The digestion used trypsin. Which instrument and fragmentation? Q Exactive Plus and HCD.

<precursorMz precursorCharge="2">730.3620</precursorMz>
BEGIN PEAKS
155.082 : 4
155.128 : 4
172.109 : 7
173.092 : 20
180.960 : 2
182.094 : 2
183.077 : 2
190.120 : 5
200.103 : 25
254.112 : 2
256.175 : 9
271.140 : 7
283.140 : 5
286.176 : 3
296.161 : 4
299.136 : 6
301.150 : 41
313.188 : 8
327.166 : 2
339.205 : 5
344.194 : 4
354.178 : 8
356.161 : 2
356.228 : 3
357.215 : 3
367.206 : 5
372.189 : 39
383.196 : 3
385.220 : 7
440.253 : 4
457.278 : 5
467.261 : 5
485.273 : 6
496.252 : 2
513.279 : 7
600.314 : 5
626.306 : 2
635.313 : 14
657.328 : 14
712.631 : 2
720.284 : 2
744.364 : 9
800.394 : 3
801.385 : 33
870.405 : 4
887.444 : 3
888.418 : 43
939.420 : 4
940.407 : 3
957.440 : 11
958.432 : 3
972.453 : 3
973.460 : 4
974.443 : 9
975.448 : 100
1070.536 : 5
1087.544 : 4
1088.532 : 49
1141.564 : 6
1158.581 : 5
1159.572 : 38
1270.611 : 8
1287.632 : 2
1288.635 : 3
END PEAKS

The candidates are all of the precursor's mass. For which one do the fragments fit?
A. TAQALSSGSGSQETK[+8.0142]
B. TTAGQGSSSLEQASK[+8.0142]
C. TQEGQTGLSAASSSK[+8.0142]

Option A, TAQALSSGSGSQETK[+8.0142].

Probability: 99%
Assignments: y1 = 155.128 | y2 = 256.175 | y3 = 385.220 | y4 = 513.279 | y5 = 600.314 | y6 = 657.328 | y7 = 744.364 | y8 = 801.385 | y9 = 888.418 | y10 = 975.448 | y11 = 1088.532 | y12 = 1159.572 | y13 = 1287.632 | b2 = 173.092 | b3 = 301.150 | b4 = 372.189 | b5 = 485.273 | y3-H2O = 367.206 | y4-NH3 = 496.252 | y9-H2O = 870.405 | y10-H2O = 957.440 | y10-NH3 = 958.432 | y12-H2O = 1141.564 | y13-NH3 = 1270.611 | y13-H2O++ = 635.313 | b2-H2O = 155.082 | b3-H2O = 283.140 | b4-H2O = 354.178 | b5-H2O = 467.261 | a4 = 344.194 | a5 = 457.278 | internal AQ-CO = 172.109 | internal AQ = 200.103 | internal AQA = 271.140 | internal QAL = 313.188 | y13 isotope = 1288.635